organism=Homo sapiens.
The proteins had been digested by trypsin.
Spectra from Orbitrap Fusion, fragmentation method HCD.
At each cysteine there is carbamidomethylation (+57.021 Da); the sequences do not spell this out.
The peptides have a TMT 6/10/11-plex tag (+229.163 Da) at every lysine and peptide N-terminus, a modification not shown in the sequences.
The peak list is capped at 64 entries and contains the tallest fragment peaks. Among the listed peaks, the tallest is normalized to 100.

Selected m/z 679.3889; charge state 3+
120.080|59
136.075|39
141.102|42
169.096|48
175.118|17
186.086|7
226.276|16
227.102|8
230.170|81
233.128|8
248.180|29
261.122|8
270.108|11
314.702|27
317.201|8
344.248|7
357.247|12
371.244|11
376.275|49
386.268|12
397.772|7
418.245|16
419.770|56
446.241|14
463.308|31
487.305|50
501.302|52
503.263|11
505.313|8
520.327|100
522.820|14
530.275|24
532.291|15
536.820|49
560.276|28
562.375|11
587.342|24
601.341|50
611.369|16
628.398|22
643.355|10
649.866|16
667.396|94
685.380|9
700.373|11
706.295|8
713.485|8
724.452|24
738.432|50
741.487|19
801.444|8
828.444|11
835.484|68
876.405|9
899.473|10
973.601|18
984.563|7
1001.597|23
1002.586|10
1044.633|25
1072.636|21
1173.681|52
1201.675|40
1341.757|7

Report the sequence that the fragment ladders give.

The precursor's neutral mass is 2035.145 Da, given m/z 679.3889 and charge 3+.

Stepping through the y ions from the C-terminus, beginning from water plus a proton (19.018):
y1 376.275: +357.257 = K(+229.16)
y2 463.308: +87.033 = S
y3 520.327: +57.019 = G
y4 667.396: +147.069 = F
y5 738.432: +71.036 = A
y6 835.484: +97.052 = P
Step from the final y ion to the whole peptide (MH+): 1200.67 = a gap that this step does not resolve

b series from the N-terminal end, starting value H+ (1.007):
b1 386.268: +385.261 = R with the terminal +229.16
b3 628.398: +242.130 = possibly E + L/I (order not shown)
b4 741.487: +113.089 = L/I
b6 1001.597: +260.110 = possibly L/I + M(+15.99), or P + Y (order not shown)
b7 1072.636: +71.039 = A
b8 1201.675: +129.039 = E

From these steps alone: R[gap 242.130]L[gap 260.110]AEPAFGSK. Leu and Ile weigh the same, so both are written L.

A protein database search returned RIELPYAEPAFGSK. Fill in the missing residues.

IE accounts for the 242.130 gap (calc. 242.127).
PY accounts for the 260.110 gap (calc. 260.116).
Its calculated mass is 2035.151 Da, and the precursor gives 2035.145.

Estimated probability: 0.99
Peak annotations: imm. F at 120.08, imm. Y at 136.08, int PA-CO at 141.10, int PA at 169.10, int EP at 227.10, cleaved tag at 230.17, int PY-CO at 233.13, int PY at 261.12, b3^2+ at 314.70, b4^2+ at 371.24, y1 at 376.28, b1 at 386.27, y6^2+ at 418.25, b5^2+ at 419.77, y2 at 463.31, b6^2+ at 501.30, y3 at 520.33, b7^2+ at 536.82, b8^2+ at 601.34, b3-NH3 at 611.37, b3 at 628.40, b9^2+ at 649.87, y4 at 667.40, b10^2+ at 685.38, a4 at 713.49, b4-NH3 at 724.45, y5 at 738.43, b4 at 741.49, y6 at 835.48, a6 at 973.60, b6-NH3 at 984.56, b6 at 1001.60, a7 at 1044.63, b7 at 1072.64, a8 at 1173.68, b8 at 1201.68